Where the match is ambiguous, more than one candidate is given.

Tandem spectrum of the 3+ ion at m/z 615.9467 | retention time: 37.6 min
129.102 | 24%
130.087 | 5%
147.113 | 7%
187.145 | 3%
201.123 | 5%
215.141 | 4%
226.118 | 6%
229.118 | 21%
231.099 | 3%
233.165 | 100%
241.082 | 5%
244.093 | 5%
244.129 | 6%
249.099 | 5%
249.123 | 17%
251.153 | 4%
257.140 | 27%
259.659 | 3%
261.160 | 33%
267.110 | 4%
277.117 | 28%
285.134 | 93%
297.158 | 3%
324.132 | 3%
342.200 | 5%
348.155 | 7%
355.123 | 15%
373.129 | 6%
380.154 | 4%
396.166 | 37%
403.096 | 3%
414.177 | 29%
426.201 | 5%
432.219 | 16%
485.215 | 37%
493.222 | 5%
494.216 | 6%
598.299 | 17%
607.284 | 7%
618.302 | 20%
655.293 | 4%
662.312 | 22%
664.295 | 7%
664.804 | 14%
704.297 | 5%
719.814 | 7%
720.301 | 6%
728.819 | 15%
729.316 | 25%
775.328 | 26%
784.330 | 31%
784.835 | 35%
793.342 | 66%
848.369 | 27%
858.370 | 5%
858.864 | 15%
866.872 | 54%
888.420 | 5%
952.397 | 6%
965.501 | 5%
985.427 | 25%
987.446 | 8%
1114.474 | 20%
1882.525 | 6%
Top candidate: IFEENVEHADTEGNNK
Estimated confidence: almost certain
Molecular formula: C77H116N22O31
Matched intensity: 60%
Bonds covered: 12 of 15
Organism: Homo sapiens
Residues the ladder does not order: A9-D10, T11-E12, G13-N14
Peak labels:
129.102 | 24% <y1-H2O>
130.087 | 5% <y1-NH3>
147.113 | 7% <y1>
187.145 | 3% <unassigned>
201.123 | 5% <int. VE-CO>
215.141 | 4% <unassigned>
226.118 | 6% <unassigned>
229.118 | 21% <int. VE>
231.099 | 3% <int. TE>
233.165 | 100% <a2>
241.082 | 5% <unassigned>
244.093 | 5% <int. EN>
244.129 | 6% <y2-NH3>
249.099 | 5% <int. EH-H2O>
249.123 | 17% <int. FE-CO>
251.153 | 4% <unassigned>
257.140 | 27% <unassigned>
259.659 | 3% <unassigned>
261.160 | 33% <b2>
267.110 | 4% <int. EH>
277.117 | 28% <int. FE>
285.134 | 93% <unassigned>
297.158 | 3% <unassigned>
324.132 | 3% <int. HAD>
342.200 | 5% <unassigned>
348.155 | 7% <unassigned>
355.123 | 15% <unassigned>
373.129 | 6% <unassigned>
380.154 | 4% <unassigned>
396.166 | 37% <unassigned>
403.096 | 3% <unassigned>
414.177 | 29% <unassigned>
426.201 | 5% <unassigned>
432.219 | 16% <y4>
485.215 | 37% <unassigned>
493.222 | 5% <y9^2>
494.216 | 6% <unassigned>
598.299 | 17% <unassigned>
607.284 | 7% <y11^2>
618.302 | 20% <unassigned>
655.293 | 4% <y12-H2O^2>
662.312 | 22% <y6>
664.295 | 7% <y12^2>
664.804 | 14% <unassigned>
704.297 | 5% <unassigned>
719.814 | 7% <y13-H2O^2>
720.301 | 6% <y13-NH3^2>
728.819 | 15% <y13^2>
729.316 | 25% <y13^2+i>
775.328 | 26% <unassigned>
784.330 | 31% <b14-H2O^2>
784.835 | 35% <b14-NH3^2>
793.342 | 66% <b14^2>
848.369 | 27% <y8>
858.370 | 5% <y15-NH3^2>
858.864 | 15% <unassigned>
866.872 | 54% <y15^2>
888.420 | 5% <unassigned>
952.397 | 6% <unassigned>
965.501 | 5% <unassigned>
985.427 | 25% <y9>
987.446 | 8% <unassigned>
1114.474 | 20% <y10>
1882.525 | 6% <unassigned>

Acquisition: Organism: Homo sapiens. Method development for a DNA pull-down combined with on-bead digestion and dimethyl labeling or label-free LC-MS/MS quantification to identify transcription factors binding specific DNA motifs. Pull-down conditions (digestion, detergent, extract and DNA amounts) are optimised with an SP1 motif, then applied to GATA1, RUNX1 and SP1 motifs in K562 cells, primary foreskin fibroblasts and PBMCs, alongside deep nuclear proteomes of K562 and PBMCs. Sample conditions: material: peripheral blood mononuclear cell nuclear extract; treatment: none (nuclear proteome); extract: nuclear extract, FASP digest; method: label-free, SAX fractionation; fraction: SAX pH 5. How were the ions fragmented? By HCD.